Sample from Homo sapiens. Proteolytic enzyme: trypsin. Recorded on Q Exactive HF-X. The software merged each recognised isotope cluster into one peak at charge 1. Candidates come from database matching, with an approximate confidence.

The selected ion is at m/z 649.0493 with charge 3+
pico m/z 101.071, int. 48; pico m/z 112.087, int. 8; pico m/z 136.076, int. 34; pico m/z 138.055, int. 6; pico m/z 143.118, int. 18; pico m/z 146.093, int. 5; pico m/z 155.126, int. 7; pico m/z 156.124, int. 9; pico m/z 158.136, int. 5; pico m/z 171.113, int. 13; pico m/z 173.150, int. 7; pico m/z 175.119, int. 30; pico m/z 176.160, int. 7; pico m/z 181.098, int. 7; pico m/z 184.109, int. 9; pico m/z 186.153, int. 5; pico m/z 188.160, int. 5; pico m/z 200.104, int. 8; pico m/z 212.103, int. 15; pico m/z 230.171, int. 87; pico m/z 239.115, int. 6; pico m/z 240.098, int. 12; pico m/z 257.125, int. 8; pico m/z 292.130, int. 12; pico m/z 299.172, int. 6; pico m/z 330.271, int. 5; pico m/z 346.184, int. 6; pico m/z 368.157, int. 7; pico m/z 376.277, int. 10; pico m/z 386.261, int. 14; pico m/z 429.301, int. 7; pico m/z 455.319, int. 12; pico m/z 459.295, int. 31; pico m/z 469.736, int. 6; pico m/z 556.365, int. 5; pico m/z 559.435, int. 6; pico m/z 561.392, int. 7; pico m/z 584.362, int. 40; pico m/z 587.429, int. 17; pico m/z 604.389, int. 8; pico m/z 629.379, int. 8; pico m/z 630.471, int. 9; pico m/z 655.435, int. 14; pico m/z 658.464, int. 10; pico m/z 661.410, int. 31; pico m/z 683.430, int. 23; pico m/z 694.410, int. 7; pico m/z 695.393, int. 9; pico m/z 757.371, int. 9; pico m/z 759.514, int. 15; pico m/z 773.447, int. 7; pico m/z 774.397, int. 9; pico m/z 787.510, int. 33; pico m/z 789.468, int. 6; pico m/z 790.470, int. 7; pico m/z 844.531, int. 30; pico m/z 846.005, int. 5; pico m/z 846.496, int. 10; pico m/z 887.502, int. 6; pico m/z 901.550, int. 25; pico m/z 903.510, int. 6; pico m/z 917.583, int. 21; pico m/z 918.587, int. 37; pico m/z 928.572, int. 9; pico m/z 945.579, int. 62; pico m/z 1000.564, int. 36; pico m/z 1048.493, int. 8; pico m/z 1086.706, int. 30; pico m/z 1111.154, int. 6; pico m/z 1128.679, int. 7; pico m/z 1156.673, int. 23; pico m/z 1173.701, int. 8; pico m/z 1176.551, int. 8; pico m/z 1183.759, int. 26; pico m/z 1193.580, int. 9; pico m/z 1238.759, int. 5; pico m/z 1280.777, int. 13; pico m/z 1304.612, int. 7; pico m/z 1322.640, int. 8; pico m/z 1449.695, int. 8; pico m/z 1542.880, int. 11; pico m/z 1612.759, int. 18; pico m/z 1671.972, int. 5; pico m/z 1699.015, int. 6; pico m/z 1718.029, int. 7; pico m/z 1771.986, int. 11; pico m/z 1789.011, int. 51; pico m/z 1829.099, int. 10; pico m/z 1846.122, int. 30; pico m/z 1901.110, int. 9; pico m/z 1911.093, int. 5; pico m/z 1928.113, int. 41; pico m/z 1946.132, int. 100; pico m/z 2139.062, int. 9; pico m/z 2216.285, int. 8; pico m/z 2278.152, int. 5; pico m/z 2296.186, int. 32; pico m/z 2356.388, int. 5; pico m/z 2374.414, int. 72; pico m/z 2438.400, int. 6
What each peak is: 376.277 y1 +K[+229.1629]; 604.389 y2 +K[+100.0160]; 661.410 y3 +G; 789.468 y4 +Q; 903.510 y5 +N; 1000.564 y6 +P; 587.429 b1 +[+229.1629]-K[+229.1629]; 658.464 b2 +A; 787.510 b3 +E; 844.531 b4 +G; 945.579 b5 +T; 1156.673 b7 +PN; 559.435 a1; 630.471 a2; 759.514 a3; 917.583 a5; 1128.679 a7; 101.071 immonium Q; 230.171 tag ion
Peptide matches: {"[+229.1629]-K[+229.1629]AEGTPNQGK[+100.0160]K[+229.1629]": 0.90}
PTMs: a TMT 6/10/11-plex tag on the N-terminus, a TMT 6/10/11-plex tag on K1, succinylation on K10 and a TMT 6/10/11-plex tag on K11
Chemical formula: C76[13C]12H148N19[15N]3O26
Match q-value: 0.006
Source protein: Ribosome-binding protein 1 (RRBP1, Q9P2E9)
Species: Homo sapiens
Measured neutral mass: 1944.126 Da
Residues whose order the peaks leave open: none